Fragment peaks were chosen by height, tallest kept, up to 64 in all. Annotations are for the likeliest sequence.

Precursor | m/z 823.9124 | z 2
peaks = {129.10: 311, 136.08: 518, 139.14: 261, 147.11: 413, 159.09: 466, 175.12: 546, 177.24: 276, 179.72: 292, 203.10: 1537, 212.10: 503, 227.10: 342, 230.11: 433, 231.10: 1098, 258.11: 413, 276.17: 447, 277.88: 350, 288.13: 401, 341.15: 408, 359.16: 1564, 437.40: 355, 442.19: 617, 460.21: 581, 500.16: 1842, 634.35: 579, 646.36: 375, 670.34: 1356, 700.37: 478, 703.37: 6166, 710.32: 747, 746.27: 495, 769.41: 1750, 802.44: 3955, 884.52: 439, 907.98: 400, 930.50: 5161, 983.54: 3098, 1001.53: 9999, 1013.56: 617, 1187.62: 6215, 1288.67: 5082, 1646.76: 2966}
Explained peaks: 175.12: y1 +R | 276.17: y2 +T | 646.36: y5 +QEL | 703.37: y6 +G | 802.44: y7 +V | 930.50: y8 +Q | 1001.53: y9 +A | 1187.62: y10 +W | 1288.67: y11 +T | 231.10: b2 +TE | 359.16: b3 +Q | 983.54: y9-H2O | 341.15: b3-H2O | 442.19: b4-H2O | 203.10: a2 | 258.11: int(EQ) | 288.13: int(TW) | 159.09: Imm-W
Leading candidate: TEQTWAQVGQELTR, probability 0.99
Modifications: none
Molecular formula: C70H111N21O25
Monoisotopic mass: 1645.8060 Da
Mass error: +2.6 ppm
Explained intensity: 74%
Backbone bonds with an ion: 10 of 13
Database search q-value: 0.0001
Protein match: Neuroblastoma-amplified sequence-like isoform X1 (LOC113496663, A0A7E5VUD7)
Protein positions: 1554-1567
Species: Trichoplusia ni
Neutral mass: 1645.810 Da
Order not fixed by the main ion series: T1-E2, Q10-L12

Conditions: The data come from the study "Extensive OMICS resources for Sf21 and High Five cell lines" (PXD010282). Species listed for the study: Spodoptera frugiperda and Trichoplusia ni. Sample conditions: strain: High Five; material: cells; extract: tryptic peptides, high pH reversed-phase prefractionated; method: MaxQuant Andromeda peak list, HCD FTMS. Proteins were digested with trypsin. Processing: isotope clusters collapsed and converted to charge 1; other peaks left as measured.